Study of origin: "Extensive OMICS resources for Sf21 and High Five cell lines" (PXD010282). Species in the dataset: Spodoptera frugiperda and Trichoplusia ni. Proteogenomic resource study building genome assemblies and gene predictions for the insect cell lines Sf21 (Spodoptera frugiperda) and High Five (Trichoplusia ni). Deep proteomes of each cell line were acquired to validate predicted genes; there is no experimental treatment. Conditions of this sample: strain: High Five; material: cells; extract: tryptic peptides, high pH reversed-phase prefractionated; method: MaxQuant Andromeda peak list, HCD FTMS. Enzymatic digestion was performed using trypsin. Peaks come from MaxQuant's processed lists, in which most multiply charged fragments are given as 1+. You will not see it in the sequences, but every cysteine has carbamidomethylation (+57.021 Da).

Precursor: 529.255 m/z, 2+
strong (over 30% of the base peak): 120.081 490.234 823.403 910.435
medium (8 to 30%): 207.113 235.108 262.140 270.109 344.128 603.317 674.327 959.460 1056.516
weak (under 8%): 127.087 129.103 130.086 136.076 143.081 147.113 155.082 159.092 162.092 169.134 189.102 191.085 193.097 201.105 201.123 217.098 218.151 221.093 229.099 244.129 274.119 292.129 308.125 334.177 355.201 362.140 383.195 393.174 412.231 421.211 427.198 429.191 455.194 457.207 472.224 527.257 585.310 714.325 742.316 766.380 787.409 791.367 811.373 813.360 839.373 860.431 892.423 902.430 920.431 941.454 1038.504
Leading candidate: FSGYIPMDK
Posterior probability: 0.99
Mods: none; Monoisotopic mass: 1056.4950 Da; Explained intensity: 76%; Cleavages seen: 7 of 8; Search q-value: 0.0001; From protein: Large ribosomal subunit protein mL62 (LOC113492242, A0A7E5VAW8); Residues: 60-68; Taxon: Trichoplusia ni; Measured neutral mass: 1056.495 Da; Order not fixed by the main ion series: P6-M7
Labelled peaks:
490.234 y4
120.081 Imm-F
910.435 y8
823.403 y7
207.113 a2
603.317 y5
262.140 y2
344.128 int PMD
235.108 b2
308.125 int SGY
274.119 b3-H2O
427.198 a4
136.076 Imm-Y
472.224 y4-H2O
766.380 y6
147.113 y1
892.423 y8-H2O
217.098 b2-H2O
292.129 b3
129.103 y1-H2O
229.099 int PM
421.211 int SGYI
455.194 b4
193.097 int GY-CO
201.105 int PM-CO
585.310 y5-H2O
221.093 int GY
130.086 y1-NH3
244.129 y2-H2O
334.177 int GYI